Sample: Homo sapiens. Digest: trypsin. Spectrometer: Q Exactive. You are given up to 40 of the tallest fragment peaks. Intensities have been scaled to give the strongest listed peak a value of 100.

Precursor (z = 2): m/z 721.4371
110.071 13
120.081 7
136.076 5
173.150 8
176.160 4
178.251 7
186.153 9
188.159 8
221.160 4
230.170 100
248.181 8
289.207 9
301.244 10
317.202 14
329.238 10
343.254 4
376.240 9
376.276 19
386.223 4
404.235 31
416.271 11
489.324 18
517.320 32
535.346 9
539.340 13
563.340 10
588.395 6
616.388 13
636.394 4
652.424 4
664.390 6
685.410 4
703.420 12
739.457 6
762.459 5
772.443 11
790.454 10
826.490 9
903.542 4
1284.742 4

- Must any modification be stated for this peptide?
  Yes, namely a TMT 6/10/11-plex tag on the N-terminus and a TMT 6/10/11-plex tag on K9.

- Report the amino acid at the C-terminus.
  Residue: lysine (K).

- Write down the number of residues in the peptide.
  9 residues long.

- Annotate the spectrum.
  376.276 (y1 +K[TMT6plex]) | 539.340 (y2 +Y) | 652.424 (y3 +L) | 739.457 (y4 +S) | 826.490 (y5 +S) | 563.340 (y8++ +SLV) | 317.202 (b1 +[TMT6plex]-S) | 404.235 (b2 +S) | 517.320 (b3 +L) | 616.388 (b4 +V) | 703.420 (b5 +S) | 790.454 (b6 +S) | 903.542 (b7 +L) | 386.223 (b2-H2O) | 685.410 (b5-H2O) | 772.443 (b6-H2O) | 289.207 (a1) | 376.240 (a2) | 489.324 (a3) | 588.395 (a4) | 762.459 (a6) | 136.076 (immonium Y) | 230.170 (tag ion)

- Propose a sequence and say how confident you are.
  [TMT6plex]-SSLVSSLYK[TMT6plex] (secure, 99%)

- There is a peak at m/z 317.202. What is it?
  The peak at m/z 317.202 is assigned to b1, which represents the first residue (S), charge 1+.